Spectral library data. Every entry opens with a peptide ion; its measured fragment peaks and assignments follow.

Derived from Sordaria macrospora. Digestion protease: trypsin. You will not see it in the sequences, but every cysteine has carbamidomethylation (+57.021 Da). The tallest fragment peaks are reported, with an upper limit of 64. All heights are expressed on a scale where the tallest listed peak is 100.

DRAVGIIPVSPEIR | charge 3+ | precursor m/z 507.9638
```text
169.134;22.5 = internal PV-CO
175.119;4.8 = y1+
197.128;11.5 = internal PV
227.101;1.2 = internal PE
271.177;1.2 = y2-NH3+
272.135;1.4 = b2+
284.160;6.8 = internal PVS
288.203;15.6 = y2+
292.679;1.7
314.134;2.4 = internal SPE
326.145;1.5 = b3-NH3+
390.224;1.7 = y7-H2O++
399.229;8.1 = y7++
417.246;1.8 = y3+
469.328;1.5
497.258;2.7
499.262;21.1 = b5+
514.298;17.7 = y4+
582.410;1.8
584.353;36.6 = a6+
601.331;51.6 = y5+
610.399;1.1
611.362;2.2
612.347;87.7 = b6+
697.434;32.2 = a7+
700.398;21.6 = y6+
725.430;44.8 = b7+
779.443;1.7 = y7-H2O+
780.425;2.8 = y7-NH3+
797.451;100.0 = y7+
```
Certainty: high, 99%